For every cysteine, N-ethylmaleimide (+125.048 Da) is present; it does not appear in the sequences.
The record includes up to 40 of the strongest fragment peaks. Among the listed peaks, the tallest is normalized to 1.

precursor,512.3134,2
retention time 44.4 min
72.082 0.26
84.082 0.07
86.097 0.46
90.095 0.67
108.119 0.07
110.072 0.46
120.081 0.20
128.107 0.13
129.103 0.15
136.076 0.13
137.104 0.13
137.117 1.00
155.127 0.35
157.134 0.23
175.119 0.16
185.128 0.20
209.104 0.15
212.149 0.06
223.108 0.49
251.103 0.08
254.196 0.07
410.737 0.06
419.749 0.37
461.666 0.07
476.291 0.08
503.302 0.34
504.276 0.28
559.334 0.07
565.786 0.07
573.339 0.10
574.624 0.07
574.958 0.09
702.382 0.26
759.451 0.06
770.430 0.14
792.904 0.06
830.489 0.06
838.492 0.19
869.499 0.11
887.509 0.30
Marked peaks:
155.127 → y1+
254.196 → y2+
559.334 → y5+
759.451 → y7+
830.489 → y8+
887.509 → y9+
770.430 → b8+
869.499 → b9+
137.117 → y1-H2O+
503.302 → prec-H2O++
72.082 → V immonium
86.097 → L/I immonium
120.081 → F immonium
Potential peptides:
1. K[Label:13C(6)15N(2)]GASITGFVK[Label:13C(6)15N(2)] (0.99)
Mods: a heavy SILAC label on K1 and a heavy SILAC label on K10
Error: +2.7 ppm
Intensity explained: 41%
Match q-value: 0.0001
Protein match: Signal recognition particle subunit SRP68 (Srp68, Q9VSS2)
Protein positions: 584-593
Neutral mass: 1022.612 Da

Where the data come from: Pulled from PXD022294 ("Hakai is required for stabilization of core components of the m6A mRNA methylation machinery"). Material from Drosophila melanogaster was analysed. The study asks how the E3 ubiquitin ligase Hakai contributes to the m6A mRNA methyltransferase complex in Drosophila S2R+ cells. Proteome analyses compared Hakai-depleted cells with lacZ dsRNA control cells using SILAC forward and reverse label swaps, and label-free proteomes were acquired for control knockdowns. The sample: strain: S2R+; material: cells; silac mix: Hakai knockdown (heavy) vs lacZ control knockdown (light), forward. Protein digestion was performed with trypsin. For these measurements the instrument was Q Exactive Plus and fragmentation was done by HCD.